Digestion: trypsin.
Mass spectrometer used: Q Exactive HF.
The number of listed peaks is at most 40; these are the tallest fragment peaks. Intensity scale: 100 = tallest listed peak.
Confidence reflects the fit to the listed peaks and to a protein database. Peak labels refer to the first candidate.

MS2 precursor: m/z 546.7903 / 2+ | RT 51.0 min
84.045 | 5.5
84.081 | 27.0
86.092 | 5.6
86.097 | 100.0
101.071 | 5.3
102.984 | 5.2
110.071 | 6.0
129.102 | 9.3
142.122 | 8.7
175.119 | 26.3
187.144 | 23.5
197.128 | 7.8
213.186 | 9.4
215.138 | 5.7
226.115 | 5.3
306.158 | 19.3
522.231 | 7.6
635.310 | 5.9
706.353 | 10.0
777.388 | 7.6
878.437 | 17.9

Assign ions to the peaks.
y1 +R 175.119, y2 +M 306.158, y4 +SE 522.231, y5 +L 635.310, y6 +A 706.353, y7 +A 777.388, y8 +T 878.437, b2 +IT 215.138, b2-H2O 197.128, a2 187.144, immonium E-H2O 84.045, immonium L/I 86.097

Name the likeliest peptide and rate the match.
  ITTAALSEMR (0.99)